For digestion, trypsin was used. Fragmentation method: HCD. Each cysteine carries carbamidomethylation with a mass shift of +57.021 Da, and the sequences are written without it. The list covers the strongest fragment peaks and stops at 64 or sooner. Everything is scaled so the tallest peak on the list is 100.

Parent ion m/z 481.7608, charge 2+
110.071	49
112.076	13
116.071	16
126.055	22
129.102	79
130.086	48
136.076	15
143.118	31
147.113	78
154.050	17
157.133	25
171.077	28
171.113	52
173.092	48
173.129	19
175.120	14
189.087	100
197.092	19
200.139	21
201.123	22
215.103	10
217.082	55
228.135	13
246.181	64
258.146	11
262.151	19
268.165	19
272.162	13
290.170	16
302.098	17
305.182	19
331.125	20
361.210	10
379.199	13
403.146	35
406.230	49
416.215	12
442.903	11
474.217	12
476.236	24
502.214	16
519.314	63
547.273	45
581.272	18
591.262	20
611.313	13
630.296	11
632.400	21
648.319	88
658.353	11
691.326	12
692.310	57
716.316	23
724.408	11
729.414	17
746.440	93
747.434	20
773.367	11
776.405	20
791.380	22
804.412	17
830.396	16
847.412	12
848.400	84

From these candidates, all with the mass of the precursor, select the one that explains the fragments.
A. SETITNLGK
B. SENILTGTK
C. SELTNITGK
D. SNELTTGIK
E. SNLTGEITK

Answer: B, SENILTGTK. How many b and y ions does each candidate match? 3 for A, 8 for B, 5 for C, 4 for D and 2 for E.

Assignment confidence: confident, 99%
Fragment ions:
a(2) 189.087
y(7) 746.440
y(1)-H2O 129.102
y(1) 147.113
y(5) 519.314
b(2) 217.082
y(4) 406.230
y(1)-NH3 130.086
y(6) 632.400
b(3) 331.125
y(3) 305.182
y(7)-NH3 729.414
LTG internal 272.162